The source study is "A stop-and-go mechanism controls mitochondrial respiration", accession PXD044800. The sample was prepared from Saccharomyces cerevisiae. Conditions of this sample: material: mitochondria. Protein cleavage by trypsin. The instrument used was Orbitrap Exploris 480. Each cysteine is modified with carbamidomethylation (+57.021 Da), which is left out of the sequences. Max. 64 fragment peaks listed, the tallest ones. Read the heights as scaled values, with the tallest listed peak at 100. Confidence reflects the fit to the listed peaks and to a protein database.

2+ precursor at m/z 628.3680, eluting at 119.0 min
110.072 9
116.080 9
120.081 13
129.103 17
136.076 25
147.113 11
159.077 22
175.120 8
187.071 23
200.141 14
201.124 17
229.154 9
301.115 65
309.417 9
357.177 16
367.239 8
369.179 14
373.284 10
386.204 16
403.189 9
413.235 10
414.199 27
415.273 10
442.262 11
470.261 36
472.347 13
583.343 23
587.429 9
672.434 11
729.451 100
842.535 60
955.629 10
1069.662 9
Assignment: DANLLGAEVLIK
Match probability: 99%
Alternatives: -
Elemental formula: C56H98N14O18 | Mass error: +2.5 ppm | Share of listed intensity explained: 61% | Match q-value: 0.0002 | Order not shown by the fragments: D1-A2, A7-E8
Marked peaks: 129.103 y1-H2O+ | 147.113 y1+ | 159.077 a2+ | 187.071 b2+ | 301.115 b3+ | 357.177 GAEV internal | 373.284 y3+ | 386.204 a4+ | 414.199 b4+ | 472.347 y4+ | 672.434 y6+ | 729.451 y7+ | 842.535 y8+ | 1069.662 y10+